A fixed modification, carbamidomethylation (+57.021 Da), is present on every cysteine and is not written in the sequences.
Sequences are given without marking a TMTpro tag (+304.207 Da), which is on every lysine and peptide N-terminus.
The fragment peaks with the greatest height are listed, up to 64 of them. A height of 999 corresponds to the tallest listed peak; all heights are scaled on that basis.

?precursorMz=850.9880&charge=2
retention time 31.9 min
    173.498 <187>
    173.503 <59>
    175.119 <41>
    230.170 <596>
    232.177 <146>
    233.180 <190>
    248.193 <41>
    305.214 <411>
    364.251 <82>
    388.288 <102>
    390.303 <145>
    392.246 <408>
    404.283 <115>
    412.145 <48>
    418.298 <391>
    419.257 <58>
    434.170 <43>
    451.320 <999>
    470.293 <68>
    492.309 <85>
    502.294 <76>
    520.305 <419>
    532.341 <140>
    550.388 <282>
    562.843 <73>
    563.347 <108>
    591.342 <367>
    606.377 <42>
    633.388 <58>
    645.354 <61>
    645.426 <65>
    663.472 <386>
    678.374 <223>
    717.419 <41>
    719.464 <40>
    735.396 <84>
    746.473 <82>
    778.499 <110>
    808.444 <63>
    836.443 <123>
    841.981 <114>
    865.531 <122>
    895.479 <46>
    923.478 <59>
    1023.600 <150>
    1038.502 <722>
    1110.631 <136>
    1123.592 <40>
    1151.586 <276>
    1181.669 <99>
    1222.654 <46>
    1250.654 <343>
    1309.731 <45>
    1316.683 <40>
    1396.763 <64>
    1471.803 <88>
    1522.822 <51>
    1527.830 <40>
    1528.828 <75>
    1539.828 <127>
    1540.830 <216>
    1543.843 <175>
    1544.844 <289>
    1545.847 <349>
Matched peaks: 451.320: y1 +K, 550.388: y2 +V, 663.472: y3 +L, 778.499: y4 +D, 865.531: y5 +S, 1023.600: y7 +GT, 1110.631: y8 +S, 1181.669: y9 +A, 1309.731: y10 +Q, 392.246: b1 +S, 520.305: b2 +Q, 591.342: b3 +A, 678.374: b4 +S, 735.396: b5 +G, 836.443: b6 +T, 923.478: b7 +S, 1038.502: b8 +D, 1151.586: b9 +L, 1250.654: b10 +V, 502.294: b2-H2O, 364.251: a1, 492.309: a2, 563.347: a3, 808.444: a6, 895.479: a7, 1123.592: a9, 1222.654: a10, 841.981: precursor-H2O²⁺, 305.214: cleaved tag
Top candidate: SQASGTSDLVK (prob. 99%)
Mods: only the fixed ones
Chemical formula: C60[13C]14H127N15[15N]4O25
Calculated mass: 1699.9602 Da
Error: +0.8 ppm
Bond coverage: 10 of 10
Source protein: CWF19 like cell cycle control factor 2 (Cwf19l2, A0ABK0M071)
Position in protein: 327-337
Protein's organism: Rattus norvegicus
Neutral mass: 1699.961 Da

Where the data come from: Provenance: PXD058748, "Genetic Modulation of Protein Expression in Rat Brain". The sample was sourced from Rattus norvegicus. Experimental condition: material: whole brain. Proteolysis: trypsin. The fragmentation method was HCD, and the measurements were made on Orbitrap Fusion.